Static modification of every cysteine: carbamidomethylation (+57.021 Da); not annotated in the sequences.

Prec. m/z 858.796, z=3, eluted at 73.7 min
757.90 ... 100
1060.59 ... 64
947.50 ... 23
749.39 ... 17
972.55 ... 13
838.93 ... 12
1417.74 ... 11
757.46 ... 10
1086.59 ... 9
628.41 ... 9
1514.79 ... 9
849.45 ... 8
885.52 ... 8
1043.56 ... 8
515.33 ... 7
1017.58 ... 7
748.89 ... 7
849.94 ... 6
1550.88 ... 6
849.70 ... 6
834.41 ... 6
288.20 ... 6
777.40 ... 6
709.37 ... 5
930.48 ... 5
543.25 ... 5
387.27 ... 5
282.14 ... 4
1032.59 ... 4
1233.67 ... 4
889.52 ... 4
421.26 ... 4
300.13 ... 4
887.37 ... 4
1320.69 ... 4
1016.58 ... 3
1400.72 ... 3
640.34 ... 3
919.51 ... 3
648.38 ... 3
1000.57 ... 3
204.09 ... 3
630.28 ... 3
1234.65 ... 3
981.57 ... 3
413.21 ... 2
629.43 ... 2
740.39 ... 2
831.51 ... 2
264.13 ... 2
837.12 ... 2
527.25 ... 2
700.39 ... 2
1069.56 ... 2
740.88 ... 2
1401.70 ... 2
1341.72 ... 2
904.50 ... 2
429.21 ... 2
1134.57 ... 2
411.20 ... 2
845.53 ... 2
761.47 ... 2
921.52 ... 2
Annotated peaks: y13(2+) = 757.90, b9 = 1060.59, b8 = 947.50, y13-17(2+) = 749.39, y8 = 972.55, y12 = 1417.74, y6 = 757.46, y9 = 1086.59, y5 = 628.41, y13 = 1514.79, y7 = 885.52, b9-17 = 1043.56, y4 = 515.33, y13-18(2+) = 748.89, b7 = 834.41, y2 = 288.20, b6 = 777.40, y12(2+) = 709.37, b8-17 = 930.48, internal PPSFN = 543.25, y3 = 387.27, internal PPS = 282.14, a9 = 1032.59, y10 = 1233.67, internal IHGL = 421.26, b2 = 300.13, y11 = 1320.69, y12-17 = 1400.72, b5 = 640.34, a8 = 919.51, b3 = 413.21, internal PPS-18 = 264.13, b4 = 527.25, y9-17 = 1069.56, b12 = 1341.72, internal PPSF = 429.21
Leading candidate: (carb)-QQLNIHGLLPPSFNSQEIQVLR (prob. 99%)
Mods: carbamylation on the N-terminus
Chemical formula: C114H184N34O34
Monoisotopic mass: 2573.3714 Da
Explained intensity: 79%
Bond coverage: 19 of 21
Organism: Homo sapiens
Order not fixed by the main ion series: Q1-Q2, L21-R22

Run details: The specimen is from Homo sapiens. Experimental condition: strain: BT-474; material: cultured breast cancer cells; extract: full proteome, hydrophilic strong anion exchange fractionation; fraction: 4. Proteolysis was carried out with trypsin. Precursors were fragmented using HCD.